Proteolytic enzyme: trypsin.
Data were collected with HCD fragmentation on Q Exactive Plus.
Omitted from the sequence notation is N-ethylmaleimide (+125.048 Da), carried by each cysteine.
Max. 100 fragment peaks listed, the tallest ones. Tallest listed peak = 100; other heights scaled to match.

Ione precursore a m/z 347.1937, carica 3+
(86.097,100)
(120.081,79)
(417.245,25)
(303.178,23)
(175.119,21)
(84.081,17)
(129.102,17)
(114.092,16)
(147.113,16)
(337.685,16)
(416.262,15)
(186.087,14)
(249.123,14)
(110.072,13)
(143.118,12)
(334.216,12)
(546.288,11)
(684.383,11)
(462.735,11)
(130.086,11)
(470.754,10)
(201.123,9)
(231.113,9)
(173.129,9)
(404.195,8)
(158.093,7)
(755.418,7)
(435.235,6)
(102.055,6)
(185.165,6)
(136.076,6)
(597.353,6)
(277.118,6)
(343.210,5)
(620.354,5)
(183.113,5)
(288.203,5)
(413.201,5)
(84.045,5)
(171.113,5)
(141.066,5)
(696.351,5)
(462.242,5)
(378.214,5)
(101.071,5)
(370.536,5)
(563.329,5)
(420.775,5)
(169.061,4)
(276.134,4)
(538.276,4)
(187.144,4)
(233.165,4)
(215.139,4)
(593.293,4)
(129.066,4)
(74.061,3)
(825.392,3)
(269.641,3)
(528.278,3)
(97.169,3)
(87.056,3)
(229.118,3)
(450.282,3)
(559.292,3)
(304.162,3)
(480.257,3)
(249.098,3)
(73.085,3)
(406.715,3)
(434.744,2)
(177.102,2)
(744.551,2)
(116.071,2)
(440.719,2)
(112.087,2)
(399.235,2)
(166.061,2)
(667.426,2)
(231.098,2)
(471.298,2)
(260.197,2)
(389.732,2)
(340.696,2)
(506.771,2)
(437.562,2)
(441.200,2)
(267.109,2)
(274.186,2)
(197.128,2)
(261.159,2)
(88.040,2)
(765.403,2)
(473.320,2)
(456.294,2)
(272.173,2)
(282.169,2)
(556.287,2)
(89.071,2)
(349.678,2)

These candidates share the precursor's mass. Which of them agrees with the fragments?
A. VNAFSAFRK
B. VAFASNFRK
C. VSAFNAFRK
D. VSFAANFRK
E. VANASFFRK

VANASFFRK, candidate E.

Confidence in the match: very high
Marked peaks: imm(F) (120.081); imm(K-NH3) (84.081); y1-H2O (129.102); y1 (147.113); a2 (143.118); y5 (684.383); y1-NH3 (130.086); y8^2 (470.754); y6 (755.418); y7^2 (435.235); y4 (597.353); b2 (171.113); y8-NH3^2 (462.242); y6^2 (378.214); internal-SFFR (538.276); y1^2 (74.061); imm(N) (87.056); y3 (450.282); imm(R-NH3) (112.087)